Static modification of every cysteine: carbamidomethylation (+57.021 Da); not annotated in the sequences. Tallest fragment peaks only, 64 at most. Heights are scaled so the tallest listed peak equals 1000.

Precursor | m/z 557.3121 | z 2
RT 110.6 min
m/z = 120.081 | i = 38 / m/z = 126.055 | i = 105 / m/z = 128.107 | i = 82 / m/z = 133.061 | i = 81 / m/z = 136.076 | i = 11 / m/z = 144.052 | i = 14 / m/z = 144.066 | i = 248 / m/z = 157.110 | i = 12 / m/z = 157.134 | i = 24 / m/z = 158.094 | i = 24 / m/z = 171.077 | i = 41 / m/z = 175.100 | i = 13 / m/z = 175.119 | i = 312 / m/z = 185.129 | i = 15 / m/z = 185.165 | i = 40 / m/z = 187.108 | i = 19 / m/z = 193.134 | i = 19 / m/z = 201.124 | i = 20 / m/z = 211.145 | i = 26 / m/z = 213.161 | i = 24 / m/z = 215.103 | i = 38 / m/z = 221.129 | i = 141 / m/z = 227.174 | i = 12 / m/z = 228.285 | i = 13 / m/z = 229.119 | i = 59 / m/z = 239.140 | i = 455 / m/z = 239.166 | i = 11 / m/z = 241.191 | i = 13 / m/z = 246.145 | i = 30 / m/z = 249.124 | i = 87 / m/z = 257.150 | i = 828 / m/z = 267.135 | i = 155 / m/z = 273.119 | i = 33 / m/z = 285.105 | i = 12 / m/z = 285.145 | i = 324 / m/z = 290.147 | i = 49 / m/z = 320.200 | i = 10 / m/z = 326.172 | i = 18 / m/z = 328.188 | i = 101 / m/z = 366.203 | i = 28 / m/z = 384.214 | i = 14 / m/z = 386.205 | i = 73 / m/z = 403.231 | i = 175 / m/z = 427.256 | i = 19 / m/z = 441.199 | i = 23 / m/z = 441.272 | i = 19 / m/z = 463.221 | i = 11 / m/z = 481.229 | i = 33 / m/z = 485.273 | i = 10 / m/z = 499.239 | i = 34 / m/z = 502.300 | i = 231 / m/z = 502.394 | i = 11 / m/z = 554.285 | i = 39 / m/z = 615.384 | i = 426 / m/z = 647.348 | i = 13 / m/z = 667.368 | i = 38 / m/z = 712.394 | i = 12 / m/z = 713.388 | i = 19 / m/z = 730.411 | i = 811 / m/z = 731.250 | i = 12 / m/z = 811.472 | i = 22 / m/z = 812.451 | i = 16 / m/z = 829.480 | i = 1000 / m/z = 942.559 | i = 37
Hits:
* [Acetyl]-EIVDLVLDR, 80%
* none of these, 20%
Ion assignments:
y1: 175.12
y2: 290.15
y3: 403.23
y4: 502.30
y5: 615.38
y6: 730.41
y7: 829.48
y8: 942.56
b2: 285.15
b3: 384.21
b4: 499.24
y1-H2O: 157.11
y1-NH3: 158.09
y2-NH3: 273.12
y3-NH3: 386.21
y4-NH3: 485.27
y6-H2O: 712.39
y6-NH3: 713.39
y7-H2O: 811.47
y7-NH3: 812.45
b2-H2O: 267.14
b3-H2O: 366.20
b4-H2O: 481.23
a1: 144.07
a2: 257.15
int IV-CO: 185.17
int VD-CO: 187.11
int DL-CO: 201.12
int IV: 213.16
int VD: 215.10
int DL: 229.12
int IVD: 328.19
int VDLV: 427.26
int IVDL: 441.27

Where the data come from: The origin of the sample is Bombyx mori. Digestion: trypsin. For these measurements the instrument was Orbitrap Exploris 480 and fragmentation was done by HCD.